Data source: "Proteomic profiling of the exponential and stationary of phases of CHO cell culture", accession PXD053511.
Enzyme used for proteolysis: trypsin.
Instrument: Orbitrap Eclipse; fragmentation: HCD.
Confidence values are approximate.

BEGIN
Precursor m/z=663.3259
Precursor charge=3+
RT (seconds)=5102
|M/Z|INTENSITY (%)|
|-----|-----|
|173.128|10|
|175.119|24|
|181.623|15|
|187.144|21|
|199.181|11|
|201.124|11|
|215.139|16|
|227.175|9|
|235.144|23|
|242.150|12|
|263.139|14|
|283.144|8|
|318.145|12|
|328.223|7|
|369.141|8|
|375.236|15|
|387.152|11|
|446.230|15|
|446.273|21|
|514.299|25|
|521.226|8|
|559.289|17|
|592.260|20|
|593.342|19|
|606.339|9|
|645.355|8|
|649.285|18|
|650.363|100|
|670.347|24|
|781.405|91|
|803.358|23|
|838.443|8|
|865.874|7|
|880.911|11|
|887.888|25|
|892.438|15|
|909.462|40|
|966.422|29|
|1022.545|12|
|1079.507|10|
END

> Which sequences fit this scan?
YVEEQPGYLQMGFASIR [99%]

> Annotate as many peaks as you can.
y6 = 650.363; y7 = 781.405; y8 = 909.462; b8 = 966.422; y1 = 175.119; y12^2 = 670.347; a2 = 235.144; b7 = 803.358; y4 = 446.273; y5 = 593.342; b5 = 649.285; internal PGYLQ = 559.289; y8-NH3 = 892.438; y3 = 375.236; y8-H2O^2 = 446.230; b2 = 263.139; internal PGY = 318.145; internal LQ = 242.150; y9 = 1022.545; internal EEQ = 387.152; internal SI = 201.124; internal SI-CO = 173.128; b9 = 1079.507; internal EEQ-H2O = 369.141; b4 = 521.226

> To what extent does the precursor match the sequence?
Computed m/z 663.3243, giving +2.5 ppm error.

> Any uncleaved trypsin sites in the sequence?
None were missed.

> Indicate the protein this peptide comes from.
MICOS complex subunit (Apool, A0A9J7GKX8), residues 65 to 81; it is shared, with other genes numbering 2.